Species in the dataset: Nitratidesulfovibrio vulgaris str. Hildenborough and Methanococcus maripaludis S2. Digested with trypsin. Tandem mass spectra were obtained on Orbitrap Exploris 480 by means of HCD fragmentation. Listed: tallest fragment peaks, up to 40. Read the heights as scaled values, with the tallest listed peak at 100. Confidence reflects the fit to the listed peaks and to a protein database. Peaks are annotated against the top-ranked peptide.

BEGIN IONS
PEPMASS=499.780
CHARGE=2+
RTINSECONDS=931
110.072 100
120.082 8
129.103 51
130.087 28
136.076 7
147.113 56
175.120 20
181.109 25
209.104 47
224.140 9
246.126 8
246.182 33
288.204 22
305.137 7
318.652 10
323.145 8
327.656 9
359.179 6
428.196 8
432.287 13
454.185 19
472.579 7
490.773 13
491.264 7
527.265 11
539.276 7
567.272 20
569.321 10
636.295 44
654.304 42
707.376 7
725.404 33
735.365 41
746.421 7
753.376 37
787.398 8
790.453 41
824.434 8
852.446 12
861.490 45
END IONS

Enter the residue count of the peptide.
It has 9 residues.

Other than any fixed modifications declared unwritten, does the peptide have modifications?
No, there is none to report.

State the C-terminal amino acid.
Lysine (K).

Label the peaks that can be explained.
{"147.113": "y(1)+ +K", "246.182": "y(2)+ +V", "432.287": "y(4)+ +SV", "790.453": "y(7)+ +NML", "861.490": "y(8)+ +A", "209.104": "b(2)+ +HA", "323.145": "b(3)+ +N", "454.185": "b(4)+ +M", "567.272": "b(5)+ +L", "654.304": "b(6)+ +S", "327.656": "b(6)++", "753.376": "b(7)+ +V", "852.446": "b(8)+ +V", "129.103": "y(1)-H2O+", "130.087": "y(1)-NH3+", "305.137": "b(3)-H2O+", "636.295": "b(6)-H2O+", "318.652": "b(6)-H2O++", "735.365": "b(7)-H2O+", "181.109": "a(2)+", "539.276": "a(5)+", "490.773": "parent-H2O++", "491.264": "parent-NH3++", "359.179": "internal-NML", "110.072": "immonium H"}

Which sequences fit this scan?
HANMLSVVK
Confidence: near certain, 99%

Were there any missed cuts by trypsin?
Count: 0.

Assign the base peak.
The signal at m/z 110.072 is annotated immonium H: the immonium ion of histidine.

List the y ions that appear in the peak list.
y1, y2, y4, y7 and y8.

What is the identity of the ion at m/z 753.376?
The ion b(7)+ gives the peak at m/z 753.376; it corresponds to the first 7 residues (HANMLSV), charge 1+.